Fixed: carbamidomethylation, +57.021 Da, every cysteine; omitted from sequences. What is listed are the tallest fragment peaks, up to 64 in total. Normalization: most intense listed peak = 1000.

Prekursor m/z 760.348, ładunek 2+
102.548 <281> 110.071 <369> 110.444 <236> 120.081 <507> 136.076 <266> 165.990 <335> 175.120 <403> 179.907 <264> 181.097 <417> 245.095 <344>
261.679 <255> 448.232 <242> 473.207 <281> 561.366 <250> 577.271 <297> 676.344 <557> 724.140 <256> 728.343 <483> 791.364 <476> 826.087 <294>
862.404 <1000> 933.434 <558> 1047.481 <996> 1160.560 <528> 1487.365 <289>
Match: M[Oxidation]PDLNAADVEAAMR
Assignment confidence: 0.99
Modifications: oxidation on M1
Backbone bonds with an ion: 10 of 13
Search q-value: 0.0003
Protein's organism: Bacillus amyloliquefaciens
Order not shown by the fragments: M1-P2, A11-M13
Annotated peaks: 175.120 y1, 181.097 b2-CH4SO, 245.095 b2, 448.232 y4, 473.207 b4, 577.271 y5, 676.344 y6, 728.343 precursor-CH4SO^2+, 791.364 y7, 862.404 y8, 933.434 y9, 1047.481 y10, 1160.560 y11

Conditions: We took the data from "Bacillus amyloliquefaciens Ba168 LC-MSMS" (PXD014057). Sample: Bacillus amyloliquefaciens. Sample details: strain: Ba168 (CGMCC 6462); material: culture supernatant proteins; medium: inorganic nitrogen medium (glucose, ammonium sulfate); time: 72 h; extract: ammonium sulfate precipitate, tryptic digest. Peptides were produced with trypsin as the protease. Source instrument: Q Exactive.